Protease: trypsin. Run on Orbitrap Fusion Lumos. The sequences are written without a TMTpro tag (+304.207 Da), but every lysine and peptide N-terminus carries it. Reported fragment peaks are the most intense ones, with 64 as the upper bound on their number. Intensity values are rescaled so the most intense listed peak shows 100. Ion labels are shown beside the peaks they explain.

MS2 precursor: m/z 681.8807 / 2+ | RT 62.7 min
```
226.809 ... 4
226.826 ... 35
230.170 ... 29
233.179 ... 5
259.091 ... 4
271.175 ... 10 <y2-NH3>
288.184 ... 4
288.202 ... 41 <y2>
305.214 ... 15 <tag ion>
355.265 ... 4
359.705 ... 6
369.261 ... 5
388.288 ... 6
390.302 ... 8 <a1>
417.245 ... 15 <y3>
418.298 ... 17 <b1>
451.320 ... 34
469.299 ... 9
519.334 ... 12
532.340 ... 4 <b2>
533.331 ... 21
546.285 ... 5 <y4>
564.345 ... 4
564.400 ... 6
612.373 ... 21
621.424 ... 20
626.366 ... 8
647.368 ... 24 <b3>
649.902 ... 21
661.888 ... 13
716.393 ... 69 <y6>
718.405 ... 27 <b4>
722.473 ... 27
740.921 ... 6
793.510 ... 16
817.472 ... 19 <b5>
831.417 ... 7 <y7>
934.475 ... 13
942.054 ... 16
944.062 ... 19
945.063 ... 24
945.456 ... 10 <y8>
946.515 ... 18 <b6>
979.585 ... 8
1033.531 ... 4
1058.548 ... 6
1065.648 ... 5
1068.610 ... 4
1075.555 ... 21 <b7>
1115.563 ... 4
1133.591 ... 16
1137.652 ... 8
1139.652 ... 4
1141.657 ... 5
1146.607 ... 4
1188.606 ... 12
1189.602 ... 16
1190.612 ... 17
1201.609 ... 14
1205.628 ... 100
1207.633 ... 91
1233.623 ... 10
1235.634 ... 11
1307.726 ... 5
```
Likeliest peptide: LNDAVEELR 0.99
Chemical formula: C52[13C]7H100N14[15N]2O20
Calculated monoisotopic mass: 1361.7475 Da
Mass error: -0.5 ppm
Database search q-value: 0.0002
Stretches of unproven order: L8-R9
Apparently also in the isolation window: KAEQWATGLK (3+, m/z 682.08): 451.320: y1 | 564.400: y2 | 621.424: y3 | 722.473: y4 | 793.510: y5 | 979.585: y6 | 1065.648: b4 | 1307.726: y9